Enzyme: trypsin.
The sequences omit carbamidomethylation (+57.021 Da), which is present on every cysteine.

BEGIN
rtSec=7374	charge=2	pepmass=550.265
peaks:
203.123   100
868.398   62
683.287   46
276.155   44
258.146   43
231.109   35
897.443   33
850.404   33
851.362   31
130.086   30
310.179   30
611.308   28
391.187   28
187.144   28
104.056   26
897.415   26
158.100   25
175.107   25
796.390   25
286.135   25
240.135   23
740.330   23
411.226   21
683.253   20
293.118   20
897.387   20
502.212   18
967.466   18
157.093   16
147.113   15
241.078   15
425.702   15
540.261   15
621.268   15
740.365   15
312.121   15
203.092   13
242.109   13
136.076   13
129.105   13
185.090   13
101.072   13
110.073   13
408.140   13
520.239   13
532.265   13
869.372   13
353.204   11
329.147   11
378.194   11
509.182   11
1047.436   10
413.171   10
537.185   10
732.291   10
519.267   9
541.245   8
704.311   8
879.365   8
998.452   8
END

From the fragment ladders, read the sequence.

From precursor m/z 550.265 and charge 2+, the neutral mass comes to 1098.515 Da.

y ladder (C-terminus first), start = water + proton (19.018):
y1 147.113: +128.095 = K
y2 276.155: +129.042 = E
y3 391.187: +115.032 = D
y4 520.239: +129.052 = E
y5 683.287: +163.048 = Y
y6 796.390: +113.103 = L/I
What remains between the final y ion and the whole peptide (MH+)? 303.13 = maybe M(+15.99) + R; order not shown

Together the steps give [303.13]LYEDEK, with each open stretch written as its mass. I and L are not distinguished.

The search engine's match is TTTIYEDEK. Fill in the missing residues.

TTT weighs 303.143, for the gap of 303.13.
Peptide mass: 1098.508 Da (calculated).

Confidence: almost certain
Matched peaks: y1-18 (129.105), y1-17 (130.086), imm. Y (136.076), y1 (147.113), a2 (175.107), b2-18 (185.090), y2-18 (258.146), y2 (276.155), b3-18 (286.135), y3 (391.187), int YED (408.140), y4-18 (502.212), y4 (520.239), int YEDE (537.185), precursor-18^2+ (541.245), y5 (683.287), y6 (796.390), y7 (897.415), y8 (998.452)
Likely also present: MVQEAETYK, 2+, precursor 549.76. Ions: y2 (310.179), y3 (411.226), y4 (540.261), y5 (611.308), y7 (868.398), y8 (967.466)